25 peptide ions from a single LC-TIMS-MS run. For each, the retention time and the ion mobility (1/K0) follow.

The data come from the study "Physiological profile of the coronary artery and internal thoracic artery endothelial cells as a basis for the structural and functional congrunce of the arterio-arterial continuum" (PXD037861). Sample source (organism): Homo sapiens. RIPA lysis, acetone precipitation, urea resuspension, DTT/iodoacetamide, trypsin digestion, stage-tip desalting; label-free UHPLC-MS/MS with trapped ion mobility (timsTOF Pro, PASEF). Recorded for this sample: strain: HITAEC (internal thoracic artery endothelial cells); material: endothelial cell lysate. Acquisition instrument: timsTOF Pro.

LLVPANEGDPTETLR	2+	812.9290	22.6	1.048
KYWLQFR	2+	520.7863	22.1	0.856
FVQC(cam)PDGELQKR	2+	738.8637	11.2	1.020
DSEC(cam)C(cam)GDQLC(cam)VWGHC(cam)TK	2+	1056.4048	18.6	1.148
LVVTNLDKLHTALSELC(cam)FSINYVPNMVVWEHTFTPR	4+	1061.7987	46.6	1.216
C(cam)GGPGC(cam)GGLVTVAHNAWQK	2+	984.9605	20.8	1.249
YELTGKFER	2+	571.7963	14.0	0.915
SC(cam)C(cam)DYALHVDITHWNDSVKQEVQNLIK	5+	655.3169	37.5	0.934
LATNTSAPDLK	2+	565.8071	11.6	0.888
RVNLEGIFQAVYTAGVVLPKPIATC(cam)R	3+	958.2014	43.5	1.170
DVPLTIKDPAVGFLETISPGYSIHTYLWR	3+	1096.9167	44.4	1.127
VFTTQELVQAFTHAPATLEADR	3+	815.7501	40.3	0.967
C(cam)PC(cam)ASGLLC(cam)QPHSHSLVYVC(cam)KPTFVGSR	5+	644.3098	23.6	0.968
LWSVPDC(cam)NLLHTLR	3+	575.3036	32.0	0.869
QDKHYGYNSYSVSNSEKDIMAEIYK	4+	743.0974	26.3	0.991
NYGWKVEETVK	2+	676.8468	15.8	1.022
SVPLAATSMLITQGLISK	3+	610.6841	39.0	0.894
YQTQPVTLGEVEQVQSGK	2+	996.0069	23.1	1.172
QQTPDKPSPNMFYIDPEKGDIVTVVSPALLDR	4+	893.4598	36.7	1.110
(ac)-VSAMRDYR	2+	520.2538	11.9	0.880
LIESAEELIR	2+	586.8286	23.7	0.897
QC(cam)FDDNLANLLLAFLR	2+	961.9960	47.4	1.146
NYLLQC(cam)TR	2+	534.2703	15.0	0.874
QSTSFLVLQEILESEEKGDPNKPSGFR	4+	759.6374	37.2	0.976
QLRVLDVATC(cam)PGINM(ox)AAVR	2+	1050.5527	33.7	1.200